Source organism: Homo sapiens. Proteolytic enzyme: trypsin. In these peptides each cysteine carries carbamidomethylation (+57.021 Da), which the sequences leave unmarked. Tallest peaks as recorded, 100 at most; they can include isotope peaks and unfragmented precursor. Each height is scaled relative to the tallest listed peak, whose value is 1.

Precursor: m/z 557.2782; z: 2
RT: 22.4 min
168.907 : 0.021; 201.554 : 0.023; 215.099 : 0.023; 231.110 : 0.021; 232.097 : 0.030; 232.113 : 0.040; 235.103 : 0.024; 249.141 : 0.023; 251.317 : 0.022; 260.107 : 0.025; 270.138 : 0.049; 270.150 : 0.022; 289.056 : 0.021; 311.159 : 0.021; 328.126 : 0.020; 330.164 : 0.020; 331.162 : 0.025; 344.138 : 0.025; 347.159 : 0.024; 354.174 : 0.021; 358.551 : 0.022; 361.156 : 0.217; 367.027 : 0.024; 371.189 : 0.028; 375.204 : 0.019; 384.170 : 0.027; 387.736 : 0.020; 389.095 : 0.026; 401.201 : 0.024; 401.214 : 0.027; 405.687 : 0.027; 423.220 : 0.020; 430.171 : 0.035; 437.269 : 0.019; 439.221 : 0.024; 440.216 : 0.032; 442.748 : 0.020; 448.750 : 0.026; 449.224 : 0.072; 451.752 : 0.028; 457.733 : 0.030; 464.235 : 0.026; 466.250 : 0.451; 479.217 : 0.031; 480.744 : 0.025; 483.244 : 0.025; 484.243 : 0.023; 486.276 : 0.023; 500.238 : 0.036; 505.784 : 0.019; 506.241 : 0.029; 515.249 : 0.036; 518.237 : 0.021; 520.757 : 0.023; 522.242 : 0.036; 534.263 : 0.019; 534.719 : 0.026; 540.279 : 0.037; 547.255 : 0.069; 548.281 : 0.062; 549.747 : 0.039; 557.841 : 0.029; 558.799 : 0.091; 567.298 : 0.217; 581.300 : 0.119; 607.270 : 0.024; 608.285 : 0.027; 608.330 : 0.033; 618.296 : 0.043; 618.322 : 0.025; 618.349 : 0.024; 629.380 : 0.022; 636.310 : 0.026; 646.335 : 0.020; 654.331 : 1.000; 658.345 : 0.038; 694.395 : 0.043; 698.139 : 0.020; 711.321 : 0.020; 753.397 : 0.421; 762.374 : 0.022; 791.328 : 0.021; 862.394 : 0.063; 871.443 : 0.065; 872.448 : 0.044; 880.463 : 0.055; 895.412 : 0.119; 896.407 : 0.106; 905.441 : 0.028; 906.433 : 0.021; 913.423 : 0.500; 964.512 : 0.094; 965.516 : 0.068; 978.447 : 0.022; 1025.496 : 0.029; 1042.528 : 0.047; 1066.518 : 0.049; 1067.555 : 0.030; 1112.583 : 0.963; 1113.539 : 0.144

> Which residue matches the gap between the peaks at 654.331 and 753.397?
Peak-to-peak difference 99.066; matches valine (V), residue mass 99.068.

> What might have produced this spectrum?
SLCVSTPGHR
Match probability: 99%

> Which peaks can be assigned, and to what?
y4 = 466.250, y5 = 567.298, y6 = 654.331, y7 = 753.397, y8 = 913.423, b3 = 361.156, b5 = 547.255, y4-17 = 449.224, y6-18 = 636.310, y8-18 = 895.412, precursor = 1113.539, internal CV-28 = 232.113, internal CV = 260.107